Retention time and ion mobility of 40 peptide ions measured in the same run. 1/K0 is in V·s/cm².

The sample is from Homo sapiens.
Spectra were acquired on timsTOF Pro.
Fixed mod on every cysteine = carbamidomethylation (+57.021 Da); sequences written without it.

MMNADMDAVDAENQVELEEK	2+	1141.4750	61.3	1.259
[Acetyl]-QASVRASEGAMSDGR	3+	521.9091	37.1	0.810
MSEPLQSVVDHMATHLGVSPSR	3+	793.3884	74.1	0.978
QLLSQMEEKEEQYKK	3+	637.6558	37.4	0.882
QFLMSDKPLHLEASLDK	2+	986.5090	60.2	1.192
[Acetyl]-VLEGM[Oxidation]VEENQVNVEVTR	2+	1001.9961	41.2	1.169
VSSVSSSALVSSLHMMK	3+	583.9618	60.6	0.910
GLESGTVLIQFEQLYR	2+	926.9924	90.4	1.116
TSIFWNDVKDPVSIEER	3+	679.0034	69.6	0.874
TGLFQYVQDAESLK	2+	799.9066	79.3	1.069
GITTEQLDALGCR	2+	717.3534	52.1	0.997
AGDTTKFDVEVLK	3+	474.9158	48.7	0.812
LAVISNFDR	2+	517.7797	51.0	0.866
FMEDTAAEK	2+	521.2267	25.8	0.865
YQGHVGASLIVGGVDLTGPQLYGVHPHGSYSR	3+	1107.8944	65.9	1.202
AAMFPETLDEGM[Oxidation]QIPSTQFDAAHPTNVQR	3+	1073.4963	69.9	1.082
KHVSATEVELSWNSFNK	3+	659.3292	50.1	0.852
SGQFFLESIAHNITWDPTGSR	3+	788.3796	89.9	0.928
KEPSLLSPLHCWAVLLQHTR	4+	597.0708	80.3	0.886
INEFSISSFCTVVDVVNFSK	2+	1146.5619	101.6	1.257
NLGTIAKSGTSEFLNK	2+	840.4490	48.9	1.139
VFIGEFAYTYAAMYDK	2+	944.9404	88.9	1.182
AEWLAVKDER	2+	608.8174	36.7	0.940
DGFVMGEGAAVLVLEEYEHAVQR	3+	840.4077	103.6	1.094
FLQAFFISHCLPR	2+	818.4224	73.1	1.132
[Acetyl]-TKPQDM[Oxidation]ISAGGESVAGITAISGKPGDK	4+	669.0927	40.2	0.966
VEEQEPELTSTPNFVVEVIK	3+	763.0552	84.6	0.950
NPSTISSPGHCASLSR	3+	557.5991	27.7	0.825
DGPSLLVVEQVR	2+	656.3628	66.6	0.987
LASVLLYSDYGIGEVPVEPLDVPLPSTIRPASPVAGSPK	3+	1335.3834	102.2	1.215
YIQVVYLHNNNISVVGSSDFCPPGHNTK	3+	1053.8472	65.4	1.134
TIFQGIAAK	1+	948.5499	45.2	1.094
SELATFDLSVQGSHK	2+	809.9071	52.0	1.133
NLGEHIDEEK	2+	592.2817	21.8	0.910
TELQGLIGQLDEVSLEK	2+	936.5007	88.7	1.162
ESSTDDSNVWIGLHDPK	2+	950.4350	50.7	1.130
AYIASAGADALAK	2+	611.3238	41.9	0.931
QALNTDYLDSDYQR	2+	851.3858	49.9	1.072
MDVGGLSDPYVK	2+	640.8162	56.1	0.955
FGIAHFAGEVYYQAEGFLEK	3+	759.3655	92.0	0.926